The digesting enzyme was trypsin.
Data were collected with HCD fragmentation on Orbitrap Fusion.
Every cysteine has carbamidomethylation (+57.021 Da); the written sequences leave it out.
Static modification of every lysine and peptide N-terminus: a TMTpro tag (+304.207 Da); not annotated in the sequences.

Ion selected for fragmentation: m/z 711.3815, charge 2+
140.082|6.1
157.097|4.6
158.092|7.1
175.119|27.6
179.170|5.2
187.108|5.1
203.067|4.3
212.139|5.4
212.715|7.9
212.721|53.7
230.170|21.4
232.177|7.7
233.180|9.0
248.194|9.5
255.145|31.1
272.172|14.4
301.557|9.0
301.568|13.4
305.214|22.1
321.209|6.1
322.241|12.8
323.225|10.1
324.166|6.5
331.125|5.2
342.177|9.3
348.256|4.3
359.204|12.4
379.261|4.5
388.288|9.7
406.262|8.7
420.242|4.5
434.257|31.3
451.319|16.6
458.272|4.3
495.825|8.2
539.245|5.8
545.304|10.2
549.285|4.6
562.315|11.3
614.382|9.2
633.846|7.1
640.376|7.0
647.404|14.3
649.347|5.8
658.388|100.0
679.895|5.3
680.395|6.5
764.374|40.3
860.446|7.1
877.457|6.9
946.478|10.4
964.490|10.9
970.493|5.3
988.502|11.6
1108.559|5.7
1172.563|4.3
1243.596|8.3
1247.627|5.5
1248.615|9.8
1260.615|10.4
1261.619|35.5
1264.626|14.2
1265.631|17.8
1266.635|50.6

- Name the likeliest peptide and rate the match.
  EQSDISVSPR
Reliability: 99%

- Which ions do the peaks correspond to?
  658.388 y6
764.374 b4
434.257 b1
255.145 y2-NH3
175.119 y1
305.214 tag ion
272.172 y2
359.204 y3
988.502 y9
562.315 b2
964.490 b6
946.478 b6-H2O
545.304 y5
342.177 y3-NH3
406.262 a1
860.446 y8
158.092 y1-NH3
640.376 y6-H2O
877.457 b5
649.347 b3
970.493 y9-H2O
331.125 int QSD
187.108 int SV
203.067 int SD
458.272 y4

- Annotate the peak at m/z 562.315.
  m/z: 562.315 | Ion: b2 | Description: the first 2 residues (EQ), charge 1+

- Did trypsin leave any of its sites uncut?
  None.